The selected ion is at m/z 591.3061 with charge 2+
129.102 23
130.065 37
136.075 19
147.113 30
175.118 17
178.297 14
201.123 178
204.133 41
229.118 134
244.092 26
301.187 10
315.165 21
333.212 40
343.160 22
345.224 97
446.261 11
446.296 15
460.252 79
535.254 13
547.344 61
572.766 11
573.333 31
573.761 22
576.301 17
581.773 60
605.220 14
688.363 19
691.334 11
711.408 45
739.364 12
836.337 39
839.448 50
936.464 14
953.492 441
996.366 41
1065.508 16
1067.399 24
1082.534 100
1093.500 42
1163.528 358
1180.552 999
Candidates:
  VENEYTISVK (confidence 99%)
Modifications: none; Elemental formula: C52H84N12O19; Theoretical neutral mass: 1180.5976 Da; Cleavages seen: 7 of 9; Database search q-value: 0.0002; Source protein: Phosphoinositide 3-kinase adapter protein 1 (PIK3AP1, Q6ZUJ8); Location: 226-235
Peak labels: y8 (953.492), a2 (201.123), b2 (229.118), y9 (1082.534), y5 (547.344), y7 (839.448), y3 (333.212), y1 (147.113), y1-H2O (129.102), b3 (343.160), a3 (315.165), imm. Y (136.075), y9-NH3 (1065.508), y4 (446.296), y8-NH3 (936.464)

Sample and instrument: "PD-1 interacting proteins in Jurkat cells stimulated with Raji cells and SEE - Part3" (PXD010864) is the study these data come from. The biological source of the sample is Homo sapiens. Experimental condition: strain: Jurkat T cells with Raji B cells; material: cell lysate; extract: Strep-Tactin affinity purification of PD-1 complexes. Proteolytic enzyme: trypsin. Instrument of acquisition: Orbitrap Fusion Lumos. Fragment peaks have been charge-reduced to 1+ wherever their charge could be determined.